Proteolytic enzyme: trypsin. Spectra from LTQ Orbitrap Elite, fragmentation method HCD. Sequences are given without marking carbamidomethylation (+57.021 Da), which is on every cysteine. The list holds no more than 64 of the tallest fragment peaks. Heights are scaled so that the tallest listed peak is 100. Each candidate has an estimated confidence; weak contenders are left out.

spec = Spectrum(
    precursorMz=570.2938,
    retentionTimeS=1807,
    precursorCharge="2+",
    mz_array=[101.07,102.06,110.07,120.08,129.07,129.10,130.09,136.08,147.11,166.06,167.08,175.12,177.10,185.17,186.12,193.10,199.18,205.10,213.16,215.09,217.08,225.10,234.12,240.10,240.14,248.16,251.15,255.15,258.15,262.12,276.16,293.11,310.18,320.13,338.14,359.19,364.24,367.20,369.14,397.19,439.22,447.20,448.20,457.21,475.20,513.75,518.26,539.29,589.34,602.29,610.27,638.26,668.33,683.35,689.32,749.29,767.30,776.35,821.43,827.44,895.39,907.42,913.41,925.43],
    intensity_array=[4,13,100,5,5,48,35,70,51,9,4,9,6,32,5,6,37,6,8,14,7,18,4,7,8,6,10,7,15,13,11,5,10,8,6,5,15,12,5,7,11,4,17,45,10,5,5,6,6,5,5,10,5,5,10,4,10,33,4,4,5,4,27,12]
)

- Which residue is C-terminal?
  Lysine, i.e. K.

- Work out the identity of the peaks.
  147.11: y1 +K, 276.16: y2 +E, 439.22: y3 +Y, 602.29: y4 +Y, 689.32: y5 +S, 776.35: y6 +S, 913.41: y7 +H, 457.21: y7 2+, 513.75: y8 2+ +I, 364.24: b3 +IIH, 129.10: y1-H2O, 130.09: y1-NH3, 258.15: y2-H2O, 895.39: y7-H2O, 448.20: y7-H2O 2+, 683.35: b6-H2O, 199.18: a2, 225.10: internal HS, 251.15: internal IH, 293.11: internal YE, 320.13: internal SSY-H2O, 338.14: internal SSY, 475.20: internal HSSY, 102.06: imm E, 110.07: imm H, 136.08: imm Y

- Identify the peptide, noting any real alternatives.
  {"IIHSSYYEK": "very high"}